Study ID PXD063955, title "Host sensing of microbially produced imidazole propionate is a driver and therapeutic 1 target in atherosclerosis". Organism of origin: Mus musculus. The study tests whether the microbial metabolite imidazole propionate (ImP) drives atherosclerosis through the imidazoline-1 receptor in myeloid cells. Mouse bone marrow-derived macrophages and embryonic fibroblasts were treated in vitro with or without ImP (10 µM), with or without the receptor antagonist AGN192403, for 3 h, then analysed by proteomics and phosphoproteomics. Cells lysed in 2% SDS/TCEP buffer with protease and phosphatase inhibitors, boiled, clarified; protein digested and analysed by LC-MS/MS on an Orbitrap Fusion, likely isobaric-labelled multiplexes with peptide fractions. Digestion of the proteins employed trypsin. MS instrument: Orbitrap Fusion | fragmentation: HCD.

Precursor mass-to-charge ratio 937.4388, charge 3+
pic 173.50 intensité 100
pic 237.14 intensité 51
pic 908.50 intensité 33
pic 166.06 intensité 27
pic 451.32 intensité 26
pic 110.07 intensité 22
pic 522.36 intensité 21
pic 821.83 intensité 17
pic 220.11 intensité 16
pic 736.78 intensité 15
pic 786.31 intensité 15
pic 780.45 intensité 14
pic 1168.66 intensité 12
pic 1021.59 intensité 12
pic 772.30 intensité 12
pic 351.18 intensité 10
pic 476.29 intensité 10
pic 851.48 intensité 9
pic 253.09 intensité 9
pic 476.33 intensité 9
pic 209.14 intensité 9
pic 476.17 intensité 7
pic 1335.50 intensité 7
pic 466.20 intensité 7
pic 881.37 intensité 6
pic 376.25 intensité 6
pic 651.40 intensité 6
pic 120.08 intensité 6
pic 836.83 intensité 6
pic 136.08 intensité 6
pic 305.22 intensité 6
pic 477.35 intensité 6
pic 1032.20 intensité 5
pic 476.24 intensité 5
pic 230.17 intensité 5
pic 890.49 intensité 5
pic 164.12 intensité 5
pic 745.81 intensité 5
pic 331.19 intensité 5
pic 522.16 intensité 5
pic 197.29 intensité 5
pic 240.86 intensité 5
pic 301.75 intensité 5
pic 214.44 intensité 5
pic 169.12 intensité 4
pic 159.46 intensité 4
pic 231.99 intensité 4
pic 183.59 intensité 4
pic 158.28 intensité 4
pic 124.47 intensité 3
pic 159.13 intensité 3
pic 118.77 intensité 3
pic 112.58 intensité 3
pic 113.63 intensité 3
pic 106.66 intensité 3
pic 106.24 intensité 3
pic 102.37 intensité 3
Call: VHNDAQNFDYDHDAFLGAEEAK(+304.21) (confidence 99%)
Calculated mass: 2809.2904 Da | Error: +1.5 ppm | Matched intensity: 48% | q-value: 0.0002 | Protein match: Calumenin (Calu, O35887) | Protein's organism: Mus musculus
Explained peaks: [(237.14, "b2"), (908.50, "y6"), (451.32, "y1"), (110.07, "Imm-H"), (522.36, "y2"), (821.83, "b14^2+"), (786.31, "b13^2+"), (780.45, "y4"), (1168.66, "y8"), (1021.59, "y7"), (351.18, "b3"), (851.48, "y5"), (253.09, "int. DH"), (209.14, "a2"), (466.20, "b4"), (651.40, "y3"), (120.08, "Imm-F"), (136.08, "Imm-Y"), (305.22, "tag ion"), (890.49, "y6-H2O")]